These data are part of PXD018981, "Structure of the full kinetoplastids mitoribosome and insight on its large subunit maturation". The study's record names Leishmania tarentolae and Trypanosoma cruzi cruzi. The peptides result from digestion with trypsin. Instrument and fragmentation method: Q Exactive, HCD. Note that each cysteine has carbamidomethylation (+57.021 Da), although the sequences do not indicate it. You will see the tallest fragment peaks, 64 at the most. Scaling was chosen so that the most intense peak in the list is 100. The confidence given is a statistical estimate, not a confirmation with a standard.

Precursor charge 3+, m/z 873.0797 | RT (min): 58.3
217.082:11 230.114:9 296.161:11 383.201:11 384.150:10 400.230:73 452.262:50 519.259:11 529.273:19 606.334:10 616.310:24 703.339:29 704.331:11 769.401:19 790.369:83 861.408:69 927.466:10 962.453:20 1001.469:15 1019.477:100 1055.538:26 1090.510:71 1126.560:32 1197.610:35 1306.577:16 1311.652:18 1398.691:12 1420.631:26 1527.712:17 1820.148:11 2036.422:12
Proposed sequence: RPPTPGYGTQAANSEAGTASSSEPQR
Probability: 99%
Other candidates: none close
Mods: none
Calculated monoisotopic mass: 2616.2164 Da
Error: +0.3 ppm
Matched intensity: 95%
Backbone bonds with an ion: 18 of 25
Protein: rRNA adenine N(6)-methyltransferase (LtaPh_3508900, A0A640KTY2)
Protein positions: 323-348
Organism: Leishmania tarentolae
Neutral mass: 2616.217 Da
Fragment annotation:
* 217.082 = internal SE
* 230.114 = internal TQ
* 296.161 = internal PPT
* 383.201 = y3-NH3
* 400.230 = y3
* 452.262 = b4
* 519.259 = b10-H2O^2+
* 529.273 = y4
* 606.334 = b6
* 616.310 = y5
* 703.339 = y6
* 769.401 = b7
* 790.369 = y7
* 861.408 = y8
* 927.466 = b9
* 962.453 = y9
* 1001.469 = b21^2+
* 1019.477 = y10
* 1055.538 = b10
* 1090.510 = y11
* 1126.560 = b11
* 1197.610 = b12
* 1306.577 = y13
* 1311.652 = b13
* 1398.691 = b14
* 1420.631 = y14
* 1527.712 = b15